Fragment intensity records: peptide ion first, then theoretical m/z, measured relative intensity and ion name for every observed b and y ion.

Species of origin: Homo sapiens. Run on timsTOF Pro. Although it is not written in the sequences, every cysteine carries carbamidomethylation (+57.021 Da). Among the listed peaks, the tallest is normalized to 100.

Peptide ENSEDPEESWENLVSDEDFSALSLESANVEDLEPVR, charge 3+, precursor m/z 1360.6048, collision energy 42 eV
- (371.240 80) y3
- (500.283 100) y4
- (575.194 51) b5
- (613.367 47) y5
- (835.933 45) y15^2+
- (857.436 73) y7
- (871.452 94) y16^2+
- (956.505 38) y8
- (1070.548 19) y9
- (1141.585 63) y10
- (1211.566 49) y22^2+
- (1228.617 19) y11
- (1261.101 58) y23^2+
- (1374.664 24) y25^2+
- (1470.743 54) y13
- (1559.613 39) b13

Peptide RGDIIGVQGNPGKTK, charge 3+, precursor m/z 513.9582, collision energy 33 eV
- (329.157 62) b3
- (376.255 11) y3
- (433.277 52) y4
- (442.241 45) b4
- (530.330 32) y5
- (554.299 18) b11^2+
- (555.325 22) b5
- (612.346 100) b6
- (644.373 26) y6
- (701.394 70) y7
- (711.415 84) b7
- (896.495 40) b9

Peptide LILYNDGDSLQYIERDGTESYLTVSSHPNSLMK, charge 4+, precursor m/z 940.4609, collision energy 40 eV
- (600.806 100) y11^2+
- (738.879 6) y13^2+
- (826.424 38) y7
- (897.441 57) y16^2+
- (913.456 34) y8
- (991.473 43) b9
- (1000.488 36) y9
- (1098.526 77) b19^2+